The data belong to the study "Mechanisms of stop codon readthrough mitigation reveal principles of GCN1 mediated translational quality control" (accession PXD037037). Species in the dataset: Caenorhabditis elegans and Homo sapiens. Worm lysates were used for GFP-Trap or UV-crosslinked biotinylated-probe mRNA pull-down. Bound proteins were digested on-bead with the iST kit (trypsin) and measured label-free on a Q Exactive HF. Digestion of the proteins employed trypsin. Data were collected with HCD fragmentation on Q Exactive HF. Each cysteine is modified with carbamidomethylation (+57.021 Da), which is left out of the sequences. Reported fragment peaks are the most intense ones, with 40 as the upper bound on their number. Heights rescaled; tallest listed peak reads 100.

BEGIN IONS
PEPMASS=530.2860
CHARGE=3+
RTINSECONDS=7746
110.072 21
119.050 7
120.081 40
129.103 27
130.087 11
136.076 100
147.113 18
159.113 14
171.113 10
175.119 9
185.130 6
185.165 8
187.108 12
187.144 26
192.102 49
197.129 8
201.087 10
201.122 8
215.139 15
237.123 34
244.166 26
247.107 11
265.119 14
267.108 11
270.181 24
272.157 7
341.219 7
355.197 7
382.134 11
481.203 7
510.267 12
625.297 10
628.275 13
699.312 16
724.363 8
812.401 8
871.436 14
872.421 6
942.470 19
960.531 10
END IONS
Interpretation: YTIGVIAFVDHEPK (very strong, 99%)
Calculated mass: 1587.8297 Da | Precursor mass error: +4.1 ppm | Bonds covered: 9 of 13 | Taxon: Caenorhabditis elegans | Neutral mass: 1587.836 Da | Order not shown by the fragments: Y1-T2, I3-I6
Annotation: [(110.072, "Imm-H"), (120.081, "Imm-F"), (129.103, "y1-H2O"), (130.087, "y1-NH3"), (136.076, "Imm-Y"), (147.113, "y1"), (171.113, "IG internal"), (185.130, "IA internal"), (187.108, "y3^2+"), (187.144, "TI-CO internal"), (197.129, "TI-H2O internal"), (215.139, "TI internal"), (237.123, "a2"), (244.166, "y2"), (247.107, "b2-H2O"), (265.119, "b2"), (267.108, "HE internal"), (270.181, "IGV internal"), (341.219, "GVIA internal"), (355.197, "y3-H2O"), (382.134, "DHE internal"), (481.203, "VDHE internal"), (510.267, "y4"), (625.297, "y5"), (724.363, "y6"), (871.436, "y7"), (942.470, "y8")]